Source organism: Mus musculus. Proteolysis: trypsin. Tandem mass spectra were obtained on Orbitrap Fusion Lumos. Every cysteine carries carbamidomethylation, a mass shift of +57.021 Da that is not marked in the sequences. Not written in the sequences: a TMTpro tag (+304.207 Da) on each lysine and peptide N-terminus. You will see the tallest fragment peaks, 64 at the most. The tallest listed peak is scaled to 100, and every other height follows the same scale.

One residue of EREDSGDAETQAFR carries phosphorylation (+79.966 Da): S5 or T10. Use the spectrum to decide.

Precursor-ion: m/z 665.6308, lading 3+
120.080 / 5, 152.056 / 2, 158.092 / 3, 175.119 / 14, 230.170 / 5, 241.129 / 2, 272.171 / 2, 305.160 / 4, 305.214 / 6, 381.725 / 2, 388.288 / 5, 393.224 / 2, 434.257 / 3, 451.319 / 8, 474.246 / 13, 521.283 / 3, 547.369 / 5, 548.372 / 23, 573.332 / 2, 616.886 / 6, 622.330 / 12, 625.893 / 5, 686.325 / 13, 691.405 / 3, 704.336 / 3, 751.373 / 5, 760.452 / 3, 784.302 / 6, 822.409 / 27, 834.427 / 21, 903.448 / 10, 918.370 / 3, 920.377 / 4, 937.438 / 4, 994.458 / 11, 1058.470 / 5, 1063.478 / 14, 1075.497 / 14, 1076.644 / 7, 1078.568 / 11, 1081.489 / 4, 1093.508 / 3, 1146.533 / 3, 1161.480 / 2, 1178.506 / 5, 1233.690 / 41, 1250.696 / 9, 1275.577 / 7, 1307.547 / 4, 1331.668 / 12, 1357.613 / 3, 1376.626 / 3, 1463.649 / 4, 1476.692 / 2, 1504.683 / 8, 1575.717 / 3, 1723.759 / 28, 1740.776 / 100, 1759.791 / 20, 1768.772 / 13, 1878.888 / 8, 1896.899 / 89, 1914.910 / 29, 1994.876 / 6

Ion(s) y5 at 622.330, y7 at 822.409 and y9 at 994.458: match for S5, no match for T10. The peptide is EREDS[Phospho]GDAETQAFR, with the modification on S5.

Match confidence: firm, 99%
Labelled peaks:
120.080  imm. F
158.092  y1-NH3
175.119  y1
305.160  y2-NH3
305.214  tag ion
393.224  y3
434.257  b1
521.283  y4
573.332  b2-NH3
622.330  y5
691.405  a3
751.373  y6
822.409  y7
834.427  b4
903.448  b5-H3PO4
937.438  y8
994.458  y9
1063.478  y10-H3PO4
1075.497  b7-H3PO4
1146.533  b8-H3PO4
1178.506  y11-H3PO4
1275.577  b9-H3PO4
1307.547  y12-H3PO4
1376.626  b10-H3PO4
1463.649  y13-H3PO4
1504.683  b11-H3PO4
1575.717  b12-H3PO4
1994.876  p